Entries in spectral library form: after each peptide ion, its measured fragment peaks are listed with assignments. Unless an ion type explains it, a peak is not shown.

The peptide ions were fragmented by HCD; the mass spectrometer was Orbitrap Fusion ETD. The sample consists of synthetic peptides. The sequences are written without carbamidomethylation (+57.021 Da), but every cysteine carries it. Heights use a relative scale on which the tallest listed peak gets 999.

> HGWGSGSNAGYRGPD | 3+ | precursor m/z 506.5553
110.071	221	imm H
136.076	201	imm Y
155.081	66	internal GP
195.088	80	b2
282.618	45	b6-H2O^2
288.118	78	y3
326.136	45	b7-H2O^2
377.190	55	internal GYR
381.166	49	b3
383.156	91	b8-H2O^2
427.677	102	b9^2
438.188	93	b4
444.219	237	y4
525.216	79	b5
564.227	85	b6-H2O
582.240	160	b6
607.282	390	y5
635.768	76	b13-NH3^2
651.261	137	b7-H2O
664.304	999	y6
669.266	130	b7
735.340	291	y7
765.303	74	b8-H2O
783.315	283	b8
832.355	82	y8-NH3
849.382	106	y8
894.352	48	b10-NH3
Estimated confidence: 0.99

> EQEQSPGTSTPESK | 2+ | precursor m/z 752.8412
216.098	52	internal QS
234.144	110	y2
240.097	392	b2-H2O
258.108	241	b2
369.141	229	b3-H2O
386.166	49	internal QEQ
452.222	47	y9^2
460.239	401	y4
497.203	50	b4-H2O
561.284	120	y5
584.231	162	b5-H2O
602.235	34	b5
648.323	67	y6
743.836	46	prec-H2O^2
806.383	41	y8
903.443	999	y9
990.469	546	y10
1101.505	54	y11-NH3
1118.531	52	y11
1247.571	120	y12
Estimated confidence: 0.99

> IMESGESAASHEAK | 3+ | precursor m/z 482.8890
102.055	119	imm E
104.053	104	imm M
110.071	155	imm H
129.102	164	y1-H2O
147.113	145	y1
187.071	179	internal GE
217.136	999	a2
218.151	122	y2
233.095	180	internal ME-CO
245.131	237	b2
256.092	72	internal ESG-H2O
261.090	212	internal ME
274.103	121	internal ESG
400.699	139	y8^2
425.174	81	internal ASHE
456.214	81	y9-H2O^2
493.729	190	y10^2
528.244	103	y11-H2O^2
537.246	441	y11^2
571.283	282	y5
592.763	485	y12-H2O^2
601.767	358	y12^2
642.320	416	y6
667.288	316	y13^2
713.357	284	y7
800.387	628	y8
929.427	87	y9
986.452	211	y10
987.443	85	y10 13C
1073.483	288	y11
Estimated confidence: 0.99

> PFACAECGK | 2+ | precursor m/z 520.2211
120.080	101	imm F
129.102	284	y1-H2O
130.086	50	y1-NH3
133.043	41	imm C(cam)
147.112	161	y1
204.133	88	y2
217.133	637	a2
245.128	348	b2
316.164	143	b3
361.118	37	internal CAE
364.163	175	y3
493.204	45	y4
564.244	137	y5
724.273	313	y6
795.310	999	y7
942.378	586	y8
Estimated confidence: 0.99